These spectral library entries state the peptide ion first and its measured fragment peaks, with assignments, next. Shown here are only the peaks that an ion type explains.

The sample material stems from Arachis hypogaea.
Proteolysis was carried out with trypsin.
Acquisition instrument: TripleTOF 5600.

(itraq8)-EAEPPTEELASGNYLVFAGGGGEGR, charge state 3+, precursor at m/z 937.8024
136.074=10 (imm. Y)
175.117=8 (y1)
232.143=9 (y2)
259.096=6 (EE internal)
335.138=5 (GNY internal)
422.165=5 (SGNY internal)
434.254=21 (b1)
475.230=4 (y5)
505.292=14 (b2)
532.253=4 (y6)
554.247=23 (PPTEE internal)
589.273=25 (y7)
606.336=8 (a3)
616.319=4 (b3-H2O)
634.336=100 (b3)
660.302=13 (y8)
731.401=7 (b4)
807.368=49 (y9)
906.446=33 (y10)
911.468=4 (b6-H2O)
929.481=4 (b6)
1019.545=16 (y11)
1058.543=12 (b7)
1182.587=5 (y12)
1187.572=13 (b8)
1296.638=4 (y13)
1300.665=6 (b9)
1353.667=5 (y14)
1353.696=5 (b10-H2O)
1371.708=6 (b10)
1422.674=3 (y15-H2O)
1440.707=6 (y15)
1792.821=4 (b14)
Assignment confidence: firm, 99%